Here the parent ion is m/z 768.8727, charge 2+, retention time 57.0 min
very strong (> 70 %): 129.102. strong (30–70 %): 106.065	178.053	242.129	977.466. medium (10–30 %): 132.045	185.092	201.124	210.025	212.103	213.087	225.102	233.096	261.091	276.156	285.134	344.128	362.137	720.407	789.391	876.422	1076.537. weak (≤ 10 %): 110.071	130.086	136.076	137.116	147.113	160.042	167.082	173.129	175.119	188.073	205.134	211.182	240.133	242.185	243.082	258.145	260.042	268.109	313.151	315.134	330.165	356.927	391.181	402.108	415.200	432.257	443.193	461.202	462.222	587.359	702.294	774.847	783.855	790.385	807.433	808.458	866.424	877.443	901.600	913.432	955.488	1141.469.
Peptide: METVVTSPMEGTVR (0.99)
Modifications: none
Theoretical neutral mass: 1535.7324 Da
Share of listed intensity explained: 27%
Protein match: Pyruvate carboxylase, mitochondrial (PC, P11498)
Position in protein: 1145-1158
Measured neutral mass: 1535.731 Da
Residues whose order the peaks leave open: M1-E2, P8-E10, G11-V13
Annotation: 977.47 y9; 261.09 b2; 344.13 b3-H2O; 1076.54 y10; 789.39 y7; 876.42 y8; 362.14 b3; 233.10 a2; 258.15 int(GTV); 432.26 y4; 175.12 y1; 443.19 b4-H2O; 243.08 b2-H2O; 461.20 b4; 240.13 int(GTV-H2O); 330.17 int(ETV)

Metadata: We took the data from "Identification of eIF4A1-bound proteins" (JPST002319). The analysed material came from Homo sapiens. Experimental condition: strain: HEK293; material: cells; extract: streptavidin pulldown; silac mix: light naive cells vs heavy SBP-tagged eIF4A1-expressing cells. The proteins were cleaved with trypsin. Instrument for these spectra: Q Exactive.